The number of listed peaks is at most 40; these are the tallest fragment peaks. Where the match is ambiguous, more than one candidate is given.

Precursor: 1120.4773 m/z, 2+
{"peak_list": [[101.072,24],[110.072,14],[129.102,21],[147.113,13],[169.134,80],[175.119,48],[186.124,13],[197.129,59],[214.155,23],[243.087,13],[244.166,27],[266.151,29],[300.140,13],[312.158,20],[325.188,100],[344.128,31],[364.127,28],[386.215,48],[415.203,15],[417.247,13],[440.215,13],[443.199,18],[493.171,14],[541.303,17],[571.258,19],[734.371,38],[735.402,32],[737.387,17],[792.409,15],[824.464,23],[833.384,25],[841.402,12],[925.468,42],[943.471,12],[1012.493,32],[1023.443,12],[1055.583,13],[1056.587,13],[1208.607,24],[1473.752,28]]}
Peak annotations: no ion series assigned
Possible identities: no peptide assigned
Precursor neutral mass: 2238.940 Da

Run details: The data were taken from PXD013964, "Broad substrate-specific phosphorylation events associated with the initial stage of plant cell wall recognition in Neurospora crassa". The sample was taken from Neurospora crassa. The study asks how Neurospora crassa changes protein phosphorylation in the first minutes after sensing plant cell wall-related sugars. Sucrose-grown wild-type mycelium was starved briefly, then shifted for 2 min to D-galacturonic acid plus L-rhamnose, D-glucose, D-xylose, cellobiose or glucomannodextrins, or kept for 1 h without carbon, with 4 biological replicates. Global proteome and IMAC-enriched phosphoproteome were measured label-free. Conditions of this sample: strain: FGSC 2489; genotype: wild type; medium: Vogel's salts, pre-grown on 2% sucrose; treatment: cellobiose; dose: 0.5%; time: 2 minute; extract: IMAC phosphopeptide enrichment. Acquisition was done on Q Exactive.